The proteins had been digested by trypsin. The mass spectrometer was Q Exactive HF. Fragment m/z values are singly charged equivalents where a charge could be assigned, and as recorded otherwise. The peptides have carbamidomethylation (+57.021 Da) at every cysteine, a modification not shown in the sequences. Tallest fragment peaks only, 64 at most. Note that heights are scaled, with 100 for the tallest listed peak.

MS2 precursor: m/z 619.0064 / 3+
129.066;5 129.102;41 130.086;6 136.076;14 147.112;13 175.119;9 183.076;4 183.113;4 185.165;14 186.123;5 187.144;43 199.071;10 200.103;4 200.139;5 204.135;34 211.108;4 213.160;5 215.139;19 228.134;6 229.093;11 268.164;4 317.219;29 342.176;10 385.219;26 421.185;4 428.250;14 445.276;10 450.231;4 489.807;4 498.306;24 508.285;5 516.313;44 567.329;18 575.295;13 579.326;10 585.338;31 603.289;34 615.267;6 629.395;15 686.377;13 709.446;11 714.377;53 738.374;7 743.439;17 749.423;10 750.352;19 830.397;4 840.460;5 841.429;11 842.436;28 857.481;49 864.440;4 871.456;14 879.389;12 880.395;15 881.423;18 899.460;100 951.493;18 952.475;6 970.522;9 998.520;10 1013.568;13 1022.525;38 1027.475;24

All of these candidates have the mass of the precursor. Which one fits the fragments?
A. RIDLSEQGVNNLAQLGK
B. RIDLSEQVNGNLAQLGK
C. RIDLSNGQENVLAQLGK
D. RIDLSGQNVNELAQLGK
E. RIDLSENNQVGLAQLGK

Pick A, RIDLSEQGVNNLAQLGK. Counting the matched b and y ions gives 17 for A, 13 for B, 9 for C, 9 for D and 10 for E.

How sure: firm, 99%
Ion assignments: 129.102 (y1-H2O) | 130.086 (y1-NH3) | 147.112 (y1) | 186.123 (y2-H2O) | 200.103 (AQ internal) | 200.139 (NL-CO internal) | 204.135 (y2) | 228.134 (NL internal) | 229.093 (NN internal) | 317.219 (y3) | 342.176 (NNL internal) | 385.219 (b3) | 428.250 (y4-NH3) | 445.276 (y4) | 450.231 (b8^2) | 498.306 (b4) | 516.313 (y5) | 567.329 (b5-H2O) | 585.338 (b5) | 629.395 (y6) | 686.377 (a6) | 714.377 (b6) | 743.439 (y7) | 840.460 (y8-NH3) | 841.429 (y16-NH3^2) | 842.436 (b7) | 857.481 (y8) | 871.456 (a8) | 899.460 (b8) | 998.520 (b9) | 1013.568 (y10)